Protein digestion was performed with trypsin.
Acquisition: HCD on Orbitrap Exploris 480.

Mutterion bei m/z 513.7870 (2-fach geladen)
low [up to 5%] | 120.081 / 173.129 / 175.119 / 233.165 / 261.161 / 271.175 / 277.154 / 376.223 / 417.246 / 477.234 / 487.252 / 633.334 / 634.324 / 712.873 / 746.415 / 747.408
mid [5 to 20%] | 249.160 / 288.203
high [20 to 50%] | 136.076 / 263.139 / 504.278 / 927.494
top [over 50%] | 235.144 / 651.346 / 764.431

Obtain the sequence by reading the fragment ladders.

Since the precursor at m/z 513.7870 has charge 2+, its neutral mass is 1025.559 Da.

y ions: C-terminus first, starting mass water plus a proton (19.018):
y1 175.119: +156.101 = R
y2 288.203: +113.084 = L/I
y3 417.246: +129.043 = E
y4 504.278: +87.032 = S
y5 651.346: +147.068 = F
y6 764.431: +113.085 = L/I
y7 927.494: +163.063 = Y
Whole peptide (MH+) minus the last y ion: 99.07 = V

b series read N-terminus first; origin at a proton (1.007):
b2 263.139: +262.132 = a gap, perhaps V + Y
b3 376.223: +113.084 = L/I

Sequence matched: VYLFSELR (theoretical mass 1025.555 Da). The mass differences alone cannot distinguish L from I.

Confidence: 99%
What each peak is: 120.081 (imm F), 136.076 (imm Y), 175.119 (y1), 233.165 (internal-LF-CO), 235.144 (a2), 249.160 (internal-YL-CO), 261.161 (internal-LF), 263.139 (b2), 271.175 (y2-NH3), 277.154 (internal-YL), 288.203 (y2), 376.223 (b3), 417.246 (y3), 477.234 (internal-LFSE), 487.252 (y4-NH3), 504.278 (y4), 633.334 (y5-H2O), 634.324 (y5-NH3), 651.346 (y5), 746.415 (y6-H2O), 747.408 (y6-NH3), 764.431 (y6), 927.494 (y7)